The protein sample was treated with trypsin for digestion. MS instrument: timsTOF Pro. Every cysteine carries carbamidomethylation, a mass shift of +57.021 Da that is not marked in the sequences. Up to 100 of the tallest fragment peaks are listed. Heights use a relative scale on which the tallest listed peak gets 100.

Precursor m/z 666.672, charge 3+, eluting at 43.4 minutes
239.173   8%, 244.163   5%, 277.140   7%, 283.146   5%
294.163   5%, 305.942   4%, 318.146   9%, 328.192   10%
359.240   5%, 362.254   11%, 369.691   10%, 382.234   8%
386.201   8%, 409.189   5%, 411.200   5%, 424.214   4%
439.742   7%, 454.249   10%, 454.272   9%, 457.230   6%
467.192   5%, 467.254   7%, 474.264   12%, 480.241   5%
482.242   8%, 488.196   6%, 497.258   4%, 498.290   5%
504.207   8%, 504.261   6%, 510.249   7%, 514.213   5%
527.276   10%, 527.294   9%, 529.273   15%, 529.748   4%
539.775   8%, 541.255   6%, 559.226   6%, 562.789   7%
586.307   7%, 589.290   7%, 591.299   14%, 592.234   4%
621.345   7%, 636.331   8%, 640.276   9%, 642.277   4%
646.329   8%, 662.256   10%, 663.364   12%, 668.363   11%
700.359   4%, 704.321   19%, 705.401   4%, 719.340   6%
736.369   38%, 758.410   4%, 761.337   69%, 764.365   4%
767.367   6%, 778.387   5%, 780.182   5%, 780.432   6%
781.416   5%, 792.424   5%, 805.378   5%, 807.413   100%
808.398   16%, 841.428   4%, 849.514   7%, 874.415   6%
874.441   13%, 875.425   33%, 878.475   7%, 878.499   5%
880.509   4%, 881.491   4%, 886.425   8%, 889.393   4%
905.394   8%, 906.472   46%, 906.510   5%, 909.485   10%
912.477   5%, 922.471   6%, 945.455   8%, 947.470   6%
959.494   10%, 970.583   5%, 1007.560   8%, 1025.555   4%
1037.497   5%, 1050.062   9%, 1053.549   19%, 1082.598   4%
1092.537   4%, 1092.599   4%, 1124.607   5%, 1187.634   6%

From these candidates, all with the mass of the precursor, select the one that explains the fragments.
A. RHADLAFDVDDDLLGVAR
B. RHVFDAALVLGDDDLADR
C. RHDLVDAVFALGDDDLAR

C. Matched b and y ions per candidate: 2 for A, 4 for B and 18 for C.

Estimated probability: 0.99
Fragment assignments:
mz,ion
359.240,y3
474.264,y4
589.290,y5
704.321,y6
761.337,y7
874.415,y8
945.455,y9
1092.537,y10
294.163,b2
409.189,b3
621.345,b5
736.369,b6
807.413,b7
906.472,b8
1053.549,b9
527.276,b9²⁺
1124.607,b10
562.789,b10²⁺
457.230,y4-NH3
277.140,b2-NH3
504.261,b4-H2O
719.340,b6-NH3
878.475,a8